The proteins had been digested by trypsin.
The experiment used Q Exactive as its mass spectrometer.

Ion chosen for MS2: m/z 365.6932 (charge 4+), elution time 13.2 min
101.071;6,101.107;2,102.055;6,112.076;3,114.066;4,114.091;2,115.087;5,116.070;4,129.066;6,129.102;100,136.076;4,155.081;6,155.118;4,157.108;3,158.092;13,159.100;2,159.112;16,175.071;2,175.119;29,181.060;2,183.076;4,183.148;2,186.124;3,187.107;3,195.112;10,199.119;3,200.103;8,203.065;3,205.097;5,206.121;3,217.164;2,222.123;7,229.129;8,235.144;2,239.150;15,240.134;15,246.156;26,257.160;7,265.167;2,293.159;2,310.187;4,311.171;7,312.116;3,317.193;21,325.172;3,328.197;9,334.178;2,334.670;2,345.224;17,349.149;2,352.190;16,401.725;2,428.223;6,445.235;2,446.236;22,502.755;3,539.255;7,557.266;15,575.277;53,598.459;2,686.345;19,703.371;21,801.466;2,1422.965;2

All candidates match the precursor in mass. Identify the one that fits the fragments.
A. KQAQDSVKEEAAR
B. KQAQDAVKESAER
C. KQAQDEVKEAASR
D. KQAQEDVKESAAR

A.

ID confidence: confident
Fragment matches: 101.071: imm. Q; 101.107: a1; 102.055: imm. E; 157.108: y1-H2O; 158.092: y1-NH3; 159.100: y3²⁺; 159.112: int(SV-CO); 175.071: int(DS-CO); 175.119: y1; 187.107: int(SV); 200.103: int(QA); 203.065: int(DS); 229.129: y2-NH3; 239.150: b2-H2O; 240.134: b2-NH3; 246.156: y2; 257.160: b2; 310.187: b3-H2O; 311.171: b3-NH3; 317.193: y3; 328.197: b3; 352.190: y6²⁺; 401.725: y7²⁺; 428.223: y4-H2O; 446.236: y4; 502.755: y9²⁺; 557.266: y5-H2O; 575.277: y5; 686.345: y6-NH3; 703.371: y6